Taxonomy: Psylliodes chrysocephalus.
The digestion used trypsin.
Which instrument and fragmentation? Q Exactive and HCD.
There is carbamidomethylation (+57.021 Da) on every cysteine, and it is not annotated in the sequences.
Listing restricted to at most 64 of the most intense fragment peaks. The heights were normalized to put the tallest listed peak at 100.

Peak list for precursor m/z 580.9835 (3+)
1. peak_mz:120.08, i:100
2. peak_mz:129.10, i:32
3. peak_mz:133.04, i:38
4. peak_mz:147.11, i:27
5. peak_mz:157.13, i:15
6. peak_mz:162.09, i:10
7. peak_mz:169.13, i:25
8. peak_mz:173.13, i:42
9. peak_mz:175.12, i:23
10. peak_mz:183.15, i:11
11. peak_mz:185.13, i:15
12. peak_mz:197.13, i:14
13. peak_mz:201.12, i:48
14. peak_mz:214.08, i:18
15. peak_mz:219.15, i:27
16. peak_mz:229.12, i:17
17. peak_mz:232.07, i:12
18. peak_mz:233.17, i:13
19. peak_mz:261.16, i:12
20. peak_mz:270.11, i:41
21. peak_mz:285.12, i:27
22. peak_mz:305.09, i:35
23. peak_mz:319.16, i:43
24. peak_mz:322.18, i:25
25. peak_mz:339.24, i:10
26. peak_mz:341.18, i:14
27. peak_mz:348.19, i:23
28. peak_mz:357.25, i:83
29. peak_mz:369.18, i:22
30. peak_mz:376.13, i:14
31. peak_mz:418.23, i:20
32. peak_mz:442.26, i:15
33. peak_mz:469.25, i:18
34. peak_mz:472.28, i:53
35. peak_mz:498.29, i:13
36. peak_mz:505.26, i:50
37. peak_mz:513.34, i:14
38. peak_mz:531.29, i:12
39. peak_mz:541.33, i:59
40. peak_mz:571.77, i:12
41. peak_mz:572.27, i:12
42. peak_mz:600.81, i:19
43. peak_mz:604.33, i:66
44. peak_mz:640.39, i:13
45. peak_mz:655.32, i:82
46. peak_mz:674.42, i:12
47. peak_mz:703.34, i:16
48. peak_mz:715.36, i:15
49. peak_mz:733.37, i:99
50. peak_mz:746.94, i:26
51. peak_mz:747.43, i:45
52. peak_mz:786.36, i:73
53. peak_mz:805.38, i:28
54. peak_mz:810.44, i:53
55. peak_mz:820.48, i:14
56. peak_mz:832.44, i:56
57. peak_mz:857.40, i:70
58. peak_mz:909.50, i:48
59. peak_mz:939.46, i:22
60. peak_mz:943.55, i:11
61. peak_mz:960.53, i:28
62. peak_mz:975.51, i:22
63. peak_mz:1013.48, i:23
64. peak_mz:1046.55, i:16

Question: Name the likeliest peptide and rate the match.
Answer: AKEIVPGDVVEVSVGDK, 99%

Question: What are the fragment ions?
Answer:
129.10	y1-H2O
147.11	y1
270.11	PGD internal
319.16	y3
369.18	VPGD internal
418.23	y4
442.26	b4
505.26	y5
513.34	a5
541.33	b5
600.81	y12++
604.33	y6
715.36	y7-H2O
733.37	y7
810.44	b8
832.44	y8
909.50	b9

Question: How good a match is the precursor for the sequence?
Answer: The calculated m/z comes out at 580.9841, for an error of -1.1 ppm.

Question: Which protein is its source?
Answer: Calcium-transporting ATPase (PSYICH_LOCUS15424, A0A9P0DBF1), residues 142 to 158.

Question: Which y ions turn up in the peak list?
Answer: y1, y3, y4, y5, y6, y7, y8 and y12.